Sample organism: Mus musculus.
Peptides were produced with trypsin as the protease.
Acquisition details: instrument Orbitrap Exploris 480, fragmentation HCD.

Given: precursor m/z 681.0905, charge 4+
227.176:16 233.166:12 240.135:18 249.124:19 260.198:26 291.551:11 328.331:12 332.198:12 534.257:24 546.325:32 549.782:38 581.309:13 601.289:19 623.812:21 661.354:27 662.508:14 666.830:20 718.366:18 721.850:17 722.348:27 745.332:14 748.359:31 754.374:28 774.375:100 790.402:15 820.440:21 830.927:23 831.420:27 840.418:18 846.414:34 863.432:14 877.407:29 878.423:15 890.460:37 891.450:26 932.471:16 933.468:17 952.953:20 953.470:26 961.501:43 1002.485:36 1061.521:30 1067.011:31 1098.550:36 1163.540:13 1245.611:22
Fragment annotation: 260.198 is y(2); 546.325 is y(5); 661.354 is y(6); 890.460 is y(8); 961.501 is y(9); 1098.550 is y(10); 549.782 is y(10)++; 1245.611 is y(11); 666.830 is y(12)++; 774.375 is y(14)++; 830.927 is y(15)++; 952.953 is y(17)++; 1002.485 is y(18)++; 1067.011 is y(19)++; 754.374 is y(20)+++; 846.414 is y(22)+++; 332.198 is b(3); 718.366 is b(6); 932.471 is b(8); 1061.521 is b(9); 721.850 is y(13)-H2O++; 722.348 is y(13)-NH3++; 534.257 is int FEKE; 933.468 is b(8) isotope
Interpretation: ALFEKEVDELSQSFHATQDSAQLK (near certain)
Mods: none
Formula: C119H185N31O42
Calculated monoisotopic mass: 2720.3293 Da
Explained intensity: 64%
Bond coverage: 17 of 23
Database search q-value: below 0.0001
Protein match: Protein Niban 1 (Niban1, Q3UW53)
Position in protein: 366-389
Protein's organism: Mus musculus
Neutral mass: 2720.333 Da